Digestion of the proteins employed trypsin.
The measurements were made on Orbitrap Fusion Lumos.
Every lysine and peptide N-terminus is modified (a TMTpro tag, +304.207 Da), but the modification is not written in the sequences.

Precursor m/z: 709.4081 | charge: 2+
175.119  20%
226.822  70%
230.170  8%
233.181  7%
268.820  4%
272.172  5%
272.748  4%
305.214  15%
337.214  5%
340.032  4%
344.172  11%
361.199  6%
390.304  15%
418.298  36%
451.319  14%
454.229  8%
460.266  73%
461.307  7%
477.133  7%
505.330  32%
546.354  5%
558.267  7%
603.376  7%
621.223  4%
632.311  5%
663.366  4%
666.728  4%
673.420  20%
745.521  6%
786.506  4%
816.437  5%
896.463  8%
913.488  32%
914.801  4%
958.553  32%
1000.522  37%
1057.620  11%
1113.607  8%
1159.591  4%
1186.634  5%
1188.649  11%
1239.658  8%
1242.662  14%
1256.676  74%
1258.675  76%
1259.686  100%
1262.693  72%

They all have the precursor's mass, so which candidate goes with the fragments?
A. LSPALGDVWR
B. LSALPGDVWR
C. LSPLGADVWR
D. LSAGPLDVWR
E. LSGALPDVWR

(A)
Matched b and y ions per candidate: 13 for A, 11 for B, 10 for C, 9 for D and 9 for E.

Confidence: 0.99
Fragment annotation: 175.119 y1; 305.214 tag ion; 344.172 y2-17; 361.199 y2; 390.304 a1; 418.298 b1; 454.229 int(PALGD); 460.266 y3; 505.330 b2; 558.267 y4-17; 632.311 y5; 673.420 b4; 786.506 b5; 816.437 y7; 896.463 y8-17; 913.488 y8; 958.553 b7; 1000.522 y9; 1057.620 b8